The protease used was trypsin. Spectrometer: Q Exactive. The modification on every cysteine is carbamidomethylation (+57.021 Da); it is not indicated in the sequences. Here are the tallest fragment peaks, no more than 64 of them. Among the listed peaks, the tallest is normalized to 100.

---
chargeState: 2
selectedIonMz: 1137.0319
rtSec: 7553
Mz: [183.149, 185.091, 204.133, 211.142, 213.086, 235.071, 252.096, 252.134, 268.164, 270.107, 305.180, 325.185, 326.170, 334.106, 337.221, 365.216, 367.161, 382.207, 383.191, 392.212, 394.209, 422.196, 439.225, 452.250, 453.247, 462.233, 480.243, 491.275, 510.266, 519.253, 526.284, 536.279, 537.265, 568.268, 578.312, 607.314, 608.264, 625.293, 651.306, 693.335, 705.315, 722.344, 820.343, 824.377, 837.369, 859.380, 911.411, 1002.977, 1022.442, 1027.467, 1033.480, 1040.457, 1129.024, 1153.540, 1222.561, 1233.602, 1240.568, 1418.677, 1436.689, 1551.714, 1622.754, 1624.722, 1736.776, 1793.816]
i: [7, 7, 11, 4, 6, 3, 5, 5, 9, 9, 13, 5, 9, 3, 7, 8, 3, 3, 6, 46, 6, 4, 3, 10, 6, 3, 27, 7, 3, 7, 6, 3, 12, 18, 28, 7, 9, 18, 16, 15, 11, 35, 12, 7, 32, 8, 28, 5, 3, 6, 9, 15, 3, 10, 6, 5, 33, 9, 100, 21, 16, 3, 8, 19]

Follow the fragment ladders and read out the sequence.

Precursor: m/z 1137.0319; charge: 2+; neutral mass: 2272.049 Da.

Reading the y ions from the C-terminus, with water plus a proton (19.018) as the start:
y2 204.133: +185.115 = possibly G + K
y3 305.180: +101.047 = T
y4 392.212: +87.032 = S
y5 491.275: +99.063 = V
y6 578.312: +87.037 = S
y7 693.335: +115.023 = D
y8 824.377: +131.042 = M
y9 911.411: +87.034 = S
y10 1040.457: +129.046 = E
y11 1153.540: +113.083 = L/I
y12 1240.568: +87.028 = S
y14 1436.689: +196.121 = possibly P + V
y15 1551.714: +115.025 = D
y16 1622.754: +71.040 = A
y18 1793.816: +171.062 = possibly G + N
Delta mass, final y ion to intact peptide (MH+): 479.24 = an unassigned stretch

b series read N-terminus first; origin at a proton (1.007):
b2 213.086: +212.079 = possibly D + P
b3 270.107: +57.021 = G
b4 367.161: +97.054 = P
b5 480.243: +113.082 = L/I
b6 537.265: +57.022 = G
b7 651.306: +114.041 = N
b8 722.344: +71.038 = A
b9 837.369: +115.025 = D
b? 1233.602: +396.233 = an unassigned stretch

What the steps support is (212.079 Da)GPLGNAD(196.121 Da)SLESMDSVST(185.115 Da); they leave the rest open. L stands for leucine or isoleucine, which have the same mass.

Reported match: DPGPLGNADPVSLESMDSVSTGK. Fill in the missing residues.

Gap 212.079 -> DP (212.080)
Gap 196.121 -> PV (196.121)
Gap 185.115 -> GK (185.116)
The peptide's calculated mass is 2272.053 Da.

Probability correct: 99%
Fragment assignments:
m/z 183.149: int. PL-CO
m/z 185.091: a2+
m/z 204.133: y2+
m/z 211.142: int. PL
m/z 213.086: b2+
m/z 252.096: b3-H2O+
m/z 252.134: int. PGP
m/z 268.164: int. GPL
m/z 270.107: b3+
m/z 305.180: y3+
m/z 325.185: int. GPLG
m/z 334.106: int. SMD
m/z 365.216: int. PGPL
m/z 367.161: b4+
m/z 382.207: int. PLGN
m/z 383.191: int. ADPV
m/z 392.212: y4+
m/z 452.250: a5+
m/z 453.247: int. PLGNA
m/z 462.233: b5-H2O+
m/z 480.243: b5+
m/z 491.275: y5+
m/z 519.253: b6-H2O+
m/z 526.284: int. PVSLE
m/z 536.279: int. PGPLGN
m/z 537.265: b6+
m/z 568.268: y11-H2O++
m/z 578.312: y6+
m/z 651.306: b7+
m/z 693.335: y7+
m/z 705.315: b8-NH3+
m/z 722.344: b8+
m/z 820.343: b9-NH3+
m/z 824.377: y8+
m/z 837.369: b9+
m/z 911.411: y9+
m/z 1022.442: y10-H2O+
m/z 1040.457: y10+
m/z 1153.540: y11+
m/z 1222.561: y12-H2O+
m/z 1233.602: b13+
m/z 1240.568: y12+
m/z 1418.677: y14-H2O+
m/z 1436.689: y14+
m/z 1551.714: y15+
m/z 1622.754: y16+
m/z 1736.776: y17+
m/z 1793.816: y18+